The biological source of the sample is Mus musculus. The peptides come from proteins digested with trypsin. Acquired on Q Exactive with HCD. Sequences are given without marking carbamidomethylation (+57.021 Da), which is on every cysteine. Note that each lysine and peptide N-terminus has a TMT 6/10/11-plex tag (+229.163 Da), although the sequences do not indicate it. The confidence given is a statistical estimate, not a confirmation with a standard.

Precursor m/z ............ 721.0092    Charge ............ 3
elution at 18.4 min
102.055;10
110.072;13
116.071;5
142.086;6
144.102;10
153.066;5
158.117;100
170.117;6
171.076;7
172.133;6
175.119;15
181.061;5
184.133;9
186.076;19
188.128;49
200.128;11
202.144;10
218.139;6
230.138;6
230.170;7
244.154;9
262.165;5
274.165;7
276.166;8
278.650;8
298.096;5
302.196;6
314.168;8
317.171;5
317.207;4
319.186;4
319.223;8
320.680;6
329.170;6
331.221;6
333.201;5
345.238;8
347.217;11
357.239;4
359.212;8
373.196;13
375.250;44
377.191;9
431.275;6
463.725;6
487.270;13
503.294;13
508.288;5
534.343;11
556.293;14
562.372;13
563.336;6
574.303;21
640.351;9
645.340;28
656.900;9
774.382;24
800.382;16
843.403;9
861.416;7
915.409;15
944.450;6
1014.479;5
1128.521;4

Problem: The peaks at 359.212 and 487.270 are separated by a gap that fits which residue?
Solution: Taking the difference yields 128.058, in agreement with glutamine (Q), residue mass 128.059.

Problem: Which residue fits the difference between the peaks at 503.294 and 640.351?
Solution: They sit 137.057 apart, and that matches histidine (H) (residue mass 137.059).

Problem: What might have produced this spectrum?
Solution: EQSAESTANVDCHQVTR - 99%

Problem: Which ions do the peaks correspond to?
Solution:
- imm(E), 102.055
- imm(H), 110.072
- y1, 175.119
- whole tag, 230.170
- y2, 276.166
- y5(2+), 320.680
- a1, 331.221
- b1, 359.212
- b2, 487.270
- y4, 503.294
- b3-H2O, 556.293
- b3, 574.303
- y5, 640.351
- b4, 645.340
- b5, 774.382
- y6, 800.382
- b6-H2O, 843.403
- b6, 861.416
- y7, 915.409
- b7-H2O, 944.450
- y8, 1014.479
- y9, 1128.521

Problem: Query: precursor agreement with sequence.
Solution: The theoretical value, m/z 721.0096, yields a relative error of -0.5 ppm.

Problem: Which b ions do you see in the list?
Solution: b1, b2, b3, b4, b5 and b6.

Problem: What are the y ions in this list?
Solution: y1, y2, y4, y5, y6, y7, y8 and y9.